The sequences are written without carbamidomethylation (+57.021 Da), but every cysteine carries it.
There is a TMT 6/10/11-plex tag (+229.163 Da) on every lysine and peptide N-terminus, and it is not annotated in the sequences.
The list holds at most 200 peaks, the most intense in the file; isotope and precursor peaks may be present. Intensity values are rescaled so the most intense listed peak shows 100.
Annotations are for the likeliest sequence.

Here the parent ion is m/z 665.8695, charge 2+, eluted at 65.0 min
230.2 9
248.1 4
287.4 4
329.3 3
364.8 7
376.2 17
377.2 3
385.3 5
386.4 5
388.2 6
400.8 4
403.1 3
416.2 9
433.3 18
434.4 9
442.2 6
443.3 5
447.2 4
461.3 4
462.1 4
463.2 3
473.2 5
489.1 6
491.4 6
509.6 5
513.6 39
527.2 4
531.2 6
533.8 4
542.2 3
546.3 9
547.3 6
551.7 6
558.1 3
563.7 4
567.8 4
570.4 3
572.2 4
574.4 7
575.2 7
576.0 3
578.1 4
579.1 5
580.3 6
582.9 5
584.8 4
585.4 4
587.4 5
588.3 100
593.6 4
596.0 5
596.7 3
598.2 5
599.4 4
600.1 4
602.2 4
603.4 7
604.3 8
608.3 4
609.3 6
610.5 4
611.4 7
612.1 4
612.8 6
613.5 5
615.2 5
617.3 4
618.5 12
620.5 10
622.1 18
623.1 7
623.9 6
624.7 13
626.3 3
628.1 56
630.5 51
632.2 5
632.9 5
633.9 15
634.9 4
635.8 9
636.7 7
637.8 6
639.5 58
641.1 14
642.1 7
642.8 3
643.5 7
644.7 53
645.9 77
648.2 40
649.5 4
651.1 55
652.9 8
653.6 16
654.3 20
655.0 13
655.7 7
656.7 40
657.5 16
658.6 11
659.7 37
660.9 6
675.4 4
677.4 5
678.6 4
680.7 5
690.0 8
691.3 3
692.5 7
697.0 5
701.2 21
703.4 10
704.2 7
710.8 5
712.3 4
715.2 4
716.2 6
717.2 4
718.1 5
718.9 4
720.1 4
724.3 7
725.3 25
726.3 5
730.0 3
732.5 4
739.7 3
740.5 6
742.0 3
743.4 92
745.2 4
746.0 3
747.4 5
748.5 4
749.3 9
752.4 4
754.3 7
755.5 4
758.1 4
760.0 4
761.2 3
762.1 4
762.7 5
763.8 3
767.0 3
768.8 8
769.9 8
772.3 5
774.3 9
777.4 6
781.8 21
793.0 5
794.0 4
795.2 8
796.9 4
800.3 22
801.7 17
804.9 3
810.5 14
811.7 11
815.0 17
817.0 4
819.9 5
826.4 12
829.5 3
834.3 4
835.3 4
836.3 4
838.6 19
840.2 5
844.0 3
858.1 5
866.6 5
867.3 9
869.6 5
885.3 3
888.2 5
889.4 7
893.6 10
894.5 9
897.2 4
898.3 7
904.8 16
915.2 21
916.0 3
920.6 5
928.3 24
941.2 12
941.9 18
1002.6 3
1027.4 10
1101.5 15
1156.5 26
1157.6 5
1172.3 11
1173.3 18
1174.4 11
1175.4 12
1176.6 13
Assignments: y3 (403.1), y5 (630.5), y6 (743.4), y8 (915.2), b1 (416.2), b2 (473.2), b3 (588.3), b4 (701.2), b5 (800.3), b6 (928.3), b7 (1027.4), b8 (1156.5), y6-H2O (725.3), prec-H2O(2+) (656.7), y8 M+1 (916.0), b8 M+1 (1157.6)
Peptide candidates:
  WGDLVQVER	firm
Modifications: only the fixed ones
Formula: C57[13C]4H96N15[15N]O17
Calculated monoisotopic mass: 1329.7244 Da
Precursor error: +0.0 ppm
Intensity explained: 22%
Backbone bonds with an ion: 8 of 8
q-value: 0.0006
From protein: Mediator of RNA polymerase II transcription subunit 14 (Med14, A2ABV5)
Location: 326-334
Species: Mus musculus
Neutral mass: 1329.724 Da

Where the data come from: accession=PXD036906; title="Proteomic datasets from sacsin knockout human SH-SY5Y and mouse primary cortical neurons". Sample source (organism): Mus musculus. The digestion used trypsin. MS/MS fragmentation: CID. Fragment masses are of low resolution, good to about 0.5 m/z.